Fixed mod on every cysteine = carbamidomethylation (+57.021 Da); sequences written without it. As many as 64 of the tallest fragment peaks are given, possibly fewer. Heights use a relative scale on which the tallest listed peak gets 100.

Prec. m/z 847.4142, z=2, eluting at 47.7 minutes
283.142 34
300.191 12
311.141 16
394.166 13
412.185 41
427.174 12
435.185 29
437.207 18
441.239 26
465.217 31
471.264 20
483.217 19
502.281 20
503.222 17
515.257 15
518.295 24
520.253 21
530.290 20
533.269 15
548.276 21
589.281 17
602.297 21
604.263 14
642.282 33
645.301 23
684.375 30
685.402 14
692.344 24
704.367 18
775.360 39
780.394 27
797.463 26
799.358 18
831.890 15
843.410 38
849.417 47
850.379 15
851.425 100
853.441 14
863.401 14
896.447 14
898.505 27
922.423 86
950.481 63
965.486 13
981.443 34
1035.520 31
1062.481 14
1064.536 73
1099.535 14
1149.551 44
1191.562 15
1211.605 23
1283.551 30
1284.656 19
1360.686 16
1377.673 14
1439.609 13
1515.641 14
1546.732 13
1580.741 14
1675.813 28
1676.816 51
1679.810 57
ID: FYTAFNVAFDNVTGK - 99%
Mods: none
Calculated mass: 1692.8148 Da
Explained intensity: 32%
Backbone bonds with an ion: 9 of 14
Stretches of unproven order: F9-D10, N11-K15
Ion assignments:
y5	518.295
y7	780.394
y8	851.425
y9	950.481
y10	1064.536
y11	1211.605
y13^2+	692.344
y14	1546.732
b2	311.141
b3	412.185
b4	483.217
b7	843.410
b4-H2O	465.217
b8-H2O	896.447
a2	283.142
Likely also present: VNNLTDELYFNGYTTINVQAPR (3+, m/z 848.09): y4 471.264, y6 684.375, y7 797.463, y8 898.505

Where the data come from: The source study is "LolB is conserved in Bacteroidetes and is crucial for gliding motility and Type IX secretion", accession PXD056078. organism=Flavobacterium johnsoniae. Protein digestion was performed with trypsin. Instrument | timsTOF Pro.